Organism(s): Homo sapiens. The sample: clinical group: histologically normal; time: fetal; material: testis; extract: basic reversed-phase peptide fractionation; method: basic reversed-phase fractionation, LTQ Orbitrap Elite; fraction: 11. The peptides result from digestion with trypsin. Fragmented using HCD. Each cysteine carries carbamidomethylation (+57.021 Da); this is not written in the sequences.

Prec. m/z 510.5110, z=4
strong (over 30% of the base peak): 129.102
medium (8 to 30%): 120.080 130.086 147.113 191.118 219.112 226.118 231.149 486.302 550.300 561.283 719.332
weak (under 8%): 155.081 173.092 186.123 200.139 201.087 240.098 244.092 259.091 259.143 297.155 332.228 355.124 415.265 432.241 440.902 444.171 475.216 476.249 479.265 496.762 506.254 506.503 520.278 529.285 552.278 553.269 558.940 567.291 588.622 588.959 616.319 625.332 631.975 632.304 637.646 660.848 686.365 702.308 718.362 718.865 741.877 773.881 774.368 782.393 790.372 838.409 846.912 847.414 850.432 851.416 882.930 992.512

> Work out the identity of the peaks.
147.113: y1 +K, 332.228: y3 +GK, 479.265: y4 +M(ox), 550.300: y5 +A, 432.241: y8^2 +ANK, 992.512: y9 +E, 496.762: y9^2, 561.283: y10^2 +E, 625.332: y11^2 +K, 660.848: y12^2 +A, 440.902: y12^3, 718.362: y13^2 +D, 782.393: y14^2 +Q, 846.912: y15^2 +E, 588.622: y16^3 +A, 637.646: y17^3 +F, 476.249: b4, 719.332: b6 +QD, 790.372: b7 +A, 129.102: y1-H2O, 130.086: y1-NH3, 415.265: y4-CH4SO, 486.302: y5-CH4SO, 529.285: y10-CH4SO^2, 552.278: y10-H2O^2, 616.319: y11-H2O^2, 686.365: y13-CH4SO^2, 773.881: y14-NH3^2, 259.143: b2-NH3, 702.308: b6-NH3, 506.254: p-NH3^4, 173.092: internal AE-CO, 186.123: internal GK, 191.118: internal FA-CO, 200.139: internal AK, 201.087: internal AE, 219.112: internal FA, 244.092: internal QD, 259.091: internal EE, 444.171: internal AEQD, 120.080: imm(F), 506.503: p-NH3^4 isotope, 588.959: y16^3 isotope, 718.865: y13^2 isotope, 847.414: y15^2 isotope

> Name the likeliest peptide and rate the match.
1. KFAEQDAKEEANKAM(ox)GKK, 99%

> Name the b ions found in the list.
b4, b6 and b7.